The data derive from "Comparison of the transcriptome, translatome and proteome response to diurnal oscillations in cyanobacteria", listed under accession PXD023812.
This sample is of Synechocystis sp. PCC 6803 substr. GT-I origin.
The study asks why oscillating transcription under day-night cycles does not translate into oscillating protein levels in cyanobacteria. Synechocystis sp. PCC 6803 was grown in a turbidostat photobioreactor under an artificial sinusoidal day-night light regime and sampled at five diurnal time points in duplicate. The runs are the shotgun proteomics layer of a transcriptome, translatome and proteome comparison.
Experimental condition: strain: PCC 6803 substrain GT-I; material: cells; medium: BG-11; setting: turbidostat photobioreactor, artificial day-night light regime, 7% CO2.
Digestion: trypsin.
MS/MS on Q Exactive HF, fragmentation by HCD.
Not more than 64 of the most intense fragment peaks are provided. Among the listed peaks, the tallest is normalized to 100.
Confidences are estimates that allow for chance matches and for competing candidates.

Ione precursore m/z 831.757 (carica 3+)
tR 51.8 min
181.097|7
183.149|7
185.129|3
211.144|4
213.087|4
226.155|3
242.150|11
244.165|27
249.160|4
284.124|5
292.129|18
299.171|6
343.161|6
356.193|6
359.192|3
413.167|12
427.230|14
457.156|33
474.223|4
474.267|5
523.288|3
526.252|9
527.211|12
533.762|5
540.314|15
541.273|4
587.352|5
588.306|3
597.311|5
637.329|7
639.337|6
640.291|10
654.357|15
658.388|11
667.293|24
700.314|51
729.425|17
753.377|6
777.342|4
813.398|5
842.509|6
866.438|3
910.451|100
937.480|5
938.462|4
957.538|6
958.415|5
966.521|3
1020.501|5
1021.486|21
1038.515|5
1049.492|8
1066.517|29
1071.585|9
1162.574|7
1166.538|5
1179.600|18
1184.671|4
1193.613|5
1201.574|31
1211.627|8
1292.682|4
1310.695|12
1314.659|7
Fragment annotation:
244.165: y2
359.192: y3
474.223: y4
700.314: y6
813.398: y7
910.451: y8
1038.515: y9
1201.574: y10
1314.659: y11
242.150: b2
356.193: b3
427.230: b4
540.314: b5
654.357: b6
866.438: b8
937.480: b9
1066.517: b10
1179.600: b11
1292.682: b12
226.155: y2-H2O
1020.501: y9-H2O
1021.486: y9-NH3
523.288: b5-NH3
637.329: b6-NH3
1049.492: b10-NH3
1162.574: b11-NH3
183.149: int(PL-CO)
211.144: int(PL)
213.087: int(PD)
284.124: int(PDA)
292.129: int(YQ)
299.171: int(NAI)
413.167: int(PDAE)
457.156: int(PEDD)
526.252: int(PDAEL)
639.337: int(PDAELI)
667.293: int(PLPEDD)
Peptide call: IQNAINPDAELIYQPLPEDDPK
P(correct): 0.99
Modified residues: none | Backbone bonds with an ion: 17 of 21 | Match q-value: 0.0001 | Source protein: UDP-glucuronate decarboxylase (rfbB, P74036) | Location: 269-290 | Observed mass: 2492.249 Da | Order not shown by the fragments: I1-Q2, P7-D8, P17-E18, P21-K22
Likely also present: ALIITHSETSTGVLNDLAAINAAAK/3 at m/z 832.12, with b2 185.129, y5 474.267, y6 587.352, y7 658.388, y8 729.425, y9 842.509, y10 957.538, b9 966.521, y11 1071.585, y12 1184.671, b12 1211.627, b13 1310.695